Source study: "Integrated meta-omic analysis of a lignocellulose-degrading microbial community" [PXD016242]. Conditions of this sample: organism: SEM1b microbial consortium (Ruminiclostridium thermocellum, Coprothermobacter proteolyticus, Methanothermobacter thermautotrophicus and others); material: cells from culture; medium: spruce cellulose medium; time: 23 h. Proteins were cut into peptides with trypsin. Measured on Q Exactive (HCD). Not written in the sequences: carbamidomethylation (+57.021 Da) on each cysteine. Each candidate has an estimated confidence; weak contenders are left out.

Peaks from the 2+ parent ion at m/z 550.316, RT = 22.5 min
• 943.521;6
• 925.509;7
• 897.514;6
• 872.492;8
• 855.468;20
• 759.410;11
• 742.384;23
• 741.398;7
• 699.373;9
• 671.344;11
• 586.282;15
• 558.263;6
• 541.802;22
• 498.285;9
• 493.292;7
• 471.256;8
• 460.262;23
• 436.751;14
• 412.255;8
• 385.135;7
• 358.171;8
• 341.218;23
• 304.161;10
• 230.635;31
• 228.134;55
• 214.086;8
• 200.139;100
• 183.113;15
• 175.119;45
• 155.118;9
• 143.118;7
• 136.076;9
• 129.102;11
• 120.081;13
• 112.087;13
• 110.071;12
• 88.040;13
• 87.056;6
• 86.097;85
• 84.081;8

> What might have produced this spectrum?
NLLALDRER
Chance of being right: 99%

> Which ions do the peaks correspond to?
[(86.10, "imm(L/I)"), (87.06, "a1+"), (88.04, "imm(D)"), (112.09, "imm(R-NH3)"), (175.12, "y1+"), (200.14, "a2+"), (228.13, "b2+"), (304.16, "y2+"), (341.22, "b3+"), (412.26, "b4+"), (436.75, "y7++"), (460.26, "y3+"), (493.29, "y8++"), (541.80, "parent-NH3++"), (558.26, "y4-NH3+"), (671.34, "y5-NH3+"), (741.40, "y6-H2O+"), (742.38, "y6-NH3+"), (759.41, "y6+"), (855.47, "y7-NH3+"), (872.49, "y7+"), (897.51, "a8+"), (925.51, "b8+")]